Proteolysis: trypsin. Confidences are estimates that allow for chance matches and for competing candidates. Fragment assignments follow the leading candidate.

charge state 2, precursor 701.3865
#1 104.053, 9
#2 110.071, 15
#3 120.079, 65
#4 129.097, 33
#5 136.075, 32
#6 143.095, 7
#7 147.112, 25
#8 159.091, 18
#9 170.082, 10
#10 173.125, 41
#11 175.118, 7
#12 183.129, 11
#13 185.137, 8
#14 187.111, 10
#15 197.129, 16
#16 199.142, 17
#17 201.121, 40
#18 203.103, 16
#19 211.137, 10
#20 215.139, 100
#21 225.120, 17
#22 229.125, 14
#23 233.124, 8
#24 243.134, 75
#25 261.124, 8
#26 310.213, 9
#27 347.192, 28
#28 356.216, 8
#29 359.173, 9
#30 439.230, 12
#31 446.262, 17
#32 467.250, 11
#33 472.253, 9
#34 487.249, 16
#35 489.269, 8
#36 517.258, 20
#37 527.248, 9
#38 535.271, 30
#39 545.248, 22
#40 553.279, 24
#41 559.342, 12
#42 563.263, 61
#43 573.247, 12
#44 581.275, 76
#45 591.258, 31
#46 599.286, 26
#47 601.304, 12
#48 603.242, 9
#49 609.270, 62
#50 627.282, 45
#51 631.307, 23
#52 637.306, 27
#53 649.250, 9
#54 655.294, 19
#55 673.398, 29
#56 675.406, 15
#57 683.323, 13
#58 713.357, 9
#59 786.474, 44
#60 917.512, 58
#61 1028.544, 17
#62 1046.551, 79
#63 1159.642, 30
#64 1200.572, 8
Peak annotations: 104.053 [imm. M], 147.112 [y(1)], 215.139 [a(2)], 225.120 [b(2)-H2O], 243.134 [b(2)], 347.192 [y(3)], 356.216 [b(3)], 359.173 [int. MLN], 446.262 [y(4)], 467.250 [b(4)-H2O], 559.342 [y(5)], 673.398 [y(6)], 786.474 [y(7)], 917.512 [y(8)], 1028.544 [y(9)-H2O], 1046.551 [y(9)], 1159.642 [y(10)]
Sequences that fit:
#1 ELIEMLNLVAEK: 90%
#2 EIIEMLNLVAEK: 5%
Modifications: none
Chemical formula: C62H108N14O20S
Monoisotopic mass: 1400.7585 Da
Precursor error: -0.0 ppm
Intensity explained: 36%
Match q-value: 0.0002
Measured neutral mass: 1400.758 Da